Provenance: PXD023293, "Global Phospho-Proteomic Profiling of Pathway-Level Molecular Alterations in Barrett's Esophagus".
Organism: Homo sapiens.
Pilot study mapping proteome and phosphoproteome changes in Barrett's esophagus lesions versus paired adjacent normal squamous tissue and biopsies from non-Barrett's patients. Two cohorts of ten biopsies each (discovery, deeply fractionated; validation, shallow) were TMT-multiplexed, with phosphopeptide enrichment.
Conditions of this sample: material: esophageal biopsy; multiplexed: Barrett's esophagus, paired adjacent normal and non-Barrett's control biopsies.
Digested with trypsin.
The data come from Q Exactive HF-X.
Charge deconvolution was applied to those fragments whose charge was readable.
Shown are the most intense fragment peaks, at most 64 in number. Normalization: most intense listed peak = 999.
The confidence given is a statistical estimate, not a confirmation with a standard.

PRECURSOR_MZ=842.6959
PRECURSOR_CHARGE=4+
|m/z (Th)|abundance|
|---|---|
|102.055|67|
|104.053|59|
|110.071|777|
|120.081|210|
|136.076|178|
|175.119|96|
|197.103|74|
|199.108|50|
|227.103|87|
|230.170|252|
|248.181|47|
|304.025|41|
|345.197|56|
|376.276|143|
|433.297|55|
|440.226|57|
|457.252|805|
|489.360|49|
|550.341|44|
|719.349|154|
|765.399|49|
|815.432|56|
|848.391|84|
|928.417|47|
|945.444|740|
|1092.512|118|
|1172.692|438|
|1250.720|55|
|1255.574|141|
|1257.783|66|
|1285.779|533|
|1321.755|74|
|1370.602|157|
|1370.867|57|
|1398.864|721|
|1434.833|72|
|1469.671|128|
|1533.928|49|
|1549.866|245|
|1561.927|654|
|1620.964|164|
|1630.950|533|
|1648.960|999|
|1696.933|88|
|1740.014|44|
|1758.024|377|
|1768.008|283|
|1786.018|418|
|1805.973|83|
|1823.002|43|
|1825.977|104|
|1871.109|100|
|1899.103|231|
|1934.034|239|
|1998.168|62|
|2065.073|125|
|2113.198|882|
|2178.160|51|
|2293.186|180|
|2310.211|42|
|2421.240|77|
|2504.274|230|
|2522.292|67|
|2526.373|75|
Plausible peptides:
- (+229.16)-DLLEDK(+229.16)ILYSHLVDYFPEFDGPQR (99%)
Chemical formula: C151[13C]8H237N33[15N]2O45
Theoretical neutral mass: 3366.7542 Da
Precursor mass error: +0.1 ppm
Source protein: Guanine nucleotide-binding protein subunit alpha-11 (GNA11, P29992)
Location: 277-300
Neutral mass: 3366.754 Da
Matched peaks: 175.119 y1 | 457.252 y4 | 719.349 y6 | 848.391 y7 | 945.444 y8 | 1092.512 y9 | 1255.574 y10 | 1370.602 y11 | 1469.671 y12 | 345.197 b1 | 815.432 b5 | 1172.692 b6 | 1285.779 b7 | 1398.864 b8 | 1561.927 b9 | 1648.960 b10 | 1786.018 b11 | 1899.103 b12 | 1998.168 b13 | 2113.198 b14 | 440.226 y4-NH3 | 928.417 y8-NH3 | 1630.950 b10-H2O | 1768.008 b11-H2O | 1257.783 a7 | 1370.867 a8 | 1533.928 a9 | 1620.964 a10 | 1758.024 a11 | 1871.109 a12 | 199.108 internal-PE-CO | 227.103 internal-PE | 102.055 E immonium | 110.071 H immonium | 120.081 F immonium | 136.076 Y immonium | 230.170 intact tag